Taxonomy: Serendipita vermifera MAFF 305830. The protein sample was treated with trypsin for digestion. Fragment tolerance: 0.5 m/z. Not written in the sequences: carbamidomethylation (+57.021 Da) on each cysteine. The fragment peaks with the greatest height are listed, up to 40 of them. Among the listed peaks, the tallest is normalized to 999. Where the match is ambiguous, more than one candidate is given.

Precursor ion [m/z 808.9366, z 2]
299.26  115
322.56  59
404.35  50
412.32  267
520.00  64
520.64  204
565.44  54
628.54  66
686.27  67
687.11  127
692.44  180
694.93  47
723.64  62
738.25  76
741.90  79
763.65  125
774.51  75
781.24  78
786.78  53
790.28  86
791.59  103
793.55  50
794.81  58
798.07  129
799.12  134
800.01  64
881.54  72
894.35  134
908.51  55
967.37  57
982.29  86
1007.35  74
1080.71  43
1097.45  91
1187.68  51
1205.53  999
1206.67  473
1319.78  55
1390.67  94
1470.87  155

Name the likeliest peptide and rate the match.
INALPTLMAGDPYLK
Certainty: 0.99
Other possibilities: none close

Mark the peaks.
{"y11": 1205.53, "y11 isotope": 1206.67, "b4": 412.32, "y4": 520.64, "y6": 692.44, "b14": 1470.87, "y8": 894.35, "y7": 763.65, "b3": 299.26, "b11": 1097.45, "b7": 723.64, "b9-17": 908.51, "y11-18": 1187.68, "b11-17": 1080.71}

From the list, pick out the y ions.
y4, y6, y7, y8 and y11.